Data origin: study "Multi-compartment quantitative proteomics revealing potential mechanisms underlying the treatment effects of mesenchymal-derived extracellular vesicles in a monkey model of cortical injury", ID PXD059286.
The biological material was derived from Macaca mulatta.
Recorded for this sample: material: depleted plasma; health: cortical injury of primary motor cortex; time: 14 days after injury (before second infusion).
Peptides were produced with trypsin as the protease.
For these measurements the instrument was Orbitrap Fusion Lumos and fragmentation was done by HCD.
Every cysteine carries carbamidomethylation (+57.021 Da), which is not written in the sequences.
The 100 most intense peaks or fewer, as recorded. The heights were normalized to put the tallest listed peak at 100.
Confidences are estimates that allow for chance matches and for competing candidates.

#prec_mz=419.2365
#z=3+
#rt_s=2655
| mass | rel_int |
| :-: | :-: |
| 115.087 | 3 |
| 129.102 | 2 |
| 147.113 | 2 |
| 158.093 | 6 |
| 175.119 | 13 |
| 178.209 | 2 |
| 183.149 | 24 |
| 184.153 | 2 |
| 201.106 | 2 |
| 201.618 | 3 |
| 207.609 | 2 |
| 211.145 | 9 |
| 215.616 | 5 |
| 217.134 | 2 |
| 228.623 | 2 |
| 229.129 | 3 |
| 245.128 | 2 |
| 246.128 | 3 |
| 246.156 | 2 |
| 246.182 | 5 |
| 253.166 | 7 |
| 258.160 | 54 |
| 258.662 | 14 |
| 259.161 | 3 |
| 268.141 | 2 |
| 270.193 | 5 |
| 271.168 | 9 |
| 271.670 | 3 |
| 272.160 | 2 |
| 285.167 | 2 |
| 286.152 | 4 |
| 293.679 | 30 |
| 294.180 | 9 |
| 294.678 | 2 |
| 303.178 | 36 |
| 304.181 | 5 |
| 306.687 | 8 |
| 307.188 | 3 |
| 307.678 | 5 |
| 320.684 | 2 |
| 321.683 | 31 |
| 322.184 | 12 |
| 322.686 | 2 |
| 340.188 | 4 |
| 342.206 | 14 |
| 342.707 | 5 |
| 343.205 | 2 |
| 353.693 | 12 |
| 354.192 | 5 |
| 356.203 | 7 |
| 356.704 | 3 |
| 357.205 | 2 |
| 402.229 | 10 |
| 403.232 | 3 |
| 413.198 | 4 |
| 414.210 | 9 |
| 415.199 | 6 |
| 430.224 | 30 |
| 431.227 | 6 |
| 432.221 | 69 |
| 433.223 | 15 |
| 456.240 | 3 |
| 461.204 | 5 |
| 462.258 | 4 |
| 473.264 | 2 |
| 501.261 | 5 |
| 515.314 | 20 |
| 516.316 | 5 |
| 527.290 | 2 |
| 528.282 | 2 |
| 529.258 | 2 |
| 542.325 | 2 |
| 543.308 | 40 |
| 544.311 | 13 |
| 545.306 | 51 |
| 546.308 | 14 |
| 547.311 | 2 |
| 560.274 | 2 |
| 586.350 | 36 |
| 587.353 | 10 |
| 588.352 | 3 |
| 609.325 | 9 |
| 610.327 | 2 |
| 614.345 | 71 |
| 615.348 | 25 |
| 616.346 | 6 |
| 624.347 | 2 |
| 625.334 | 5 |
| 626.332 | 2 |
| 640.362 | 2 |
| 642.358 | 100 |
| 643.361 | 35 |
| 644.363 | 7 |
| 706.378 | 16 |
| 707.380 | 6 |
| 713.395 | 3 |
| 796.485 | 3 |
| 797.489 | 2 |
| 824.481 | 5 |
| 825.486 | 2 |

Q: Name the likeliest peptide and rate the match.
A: LRCLAPLEGAR
Conf.: 99%

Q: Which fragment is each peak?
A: {"158.093": "y1-NH3+", "175.119": "y1+", "183.149": "int. PL-CO", "184.153": "int. PL-CO 13C", "207.609": "y4-H2O++", "211.145": "int. PL", "215.616": "b3++", "229.129": "y2-NH3+", "246.156": "y2+", "253.166": "b2-NH3+", "270.193": "b2+", "272.160": "b4++", "285.167": "y3-H2O+", "286.152": "y3-NH3+", "303.178": "y3+", "304.181": "y3+ 13C", "307.678": "b5++", "321.683": "y6++", "322.184": "y6++ 13C", "322.686": "y6++ 13C2", "340.188": "int. PLE", "356.203": "b6++", "356.704": "b6++ 13C", "357.205": "b6++ 13C2", "402.229": "a3+", "403.232": "a3+ 13C", "413.198": "b3-NH3+", "414.210": "y4-H2O+", "415.199": "y4-NH3+", "430.224": "b3+", "431.227": "b3+ 13C", "432.221": "y4+", "433.223": "y4+ 13C", "501.261": "int. RCLA", "515.314": "a4+", "516.316": "a4+ 13C", "527.290": "y5-H2O+", "528.282": "y5-NH3+", "543.308": "b4+", "544.311": "b4+ 13C", "545.306": "y5+", "546.308": "y5+ 13C", "547.311": "y5+ 13C2", "586.350": "a5+", "587.353": "a5+ 13C", "588.352": "a5+ 13C2", "614.345": "b5+", "615.348": "b5+ 13C", "616.346": "b5+ 13C2", "624.347": "y6-H2O+", "625.334": "y6-NH3+", "626.332": "y6-NH3+ 13C", "642.358": "y6+", "643.361": "y6+ 13C", "644.363": "y6+ 13C2", "713.395": "y7+", "796.485": "a7+", "797.489": "a7+ 13C", "824.481": "b7+", "825.486": "b7+ 13C"}

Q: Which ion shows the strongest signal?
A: For m/z 642.358, the assignment is y6+: the last 6 residues (PLEGAR), charge 1+.

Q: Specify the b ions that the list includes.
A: b2, b3, b4, b5, b6 and b7.

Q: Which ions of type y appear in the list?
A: y1, y2, y3, y4, y5, y6 and y7.

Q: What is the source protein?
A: Alpha-1-B glycoprotein (A1BG, F7FJQ0), residues 376 to 386; number of other genes with the same peptide: 1.